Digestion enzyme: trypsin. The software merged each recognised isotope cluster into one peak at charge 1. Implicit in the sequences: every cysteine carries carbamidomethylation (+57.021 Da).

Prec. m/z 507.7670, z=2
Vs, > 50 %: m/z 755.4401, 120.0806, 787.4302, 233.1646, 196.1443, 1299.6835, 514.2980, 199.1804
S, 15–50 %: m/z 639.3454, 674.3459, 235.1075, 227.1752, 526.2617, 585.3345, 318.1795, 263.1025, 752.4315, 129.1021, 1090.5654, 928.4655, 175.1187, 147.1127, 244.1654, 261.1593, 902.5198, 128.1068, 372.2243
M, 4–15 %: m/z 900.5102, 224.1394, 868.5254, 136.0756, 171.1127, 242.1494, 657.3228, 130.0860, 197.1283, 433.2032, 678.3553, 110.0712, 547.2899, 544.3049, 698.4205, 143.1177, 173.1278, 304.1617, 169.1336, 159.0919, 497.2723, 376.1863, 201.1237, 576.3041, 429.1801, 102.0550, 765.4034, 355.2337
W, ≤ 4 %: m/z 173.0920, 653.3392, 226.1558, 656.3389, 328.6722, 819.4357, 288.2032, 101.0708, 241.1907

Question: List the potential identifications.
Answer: DFIITSYR, strong, 95%

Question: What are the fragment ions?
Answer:
- imm. F, 120.0806
- imm. Y, 136.0756
- y_1, 175.1187
- a_2, 235.1075
- b_2, 263.1025
- b_3, 376.1863
- y_4, 526.2617
- y_5, 639.3454
- y_6, 752.4315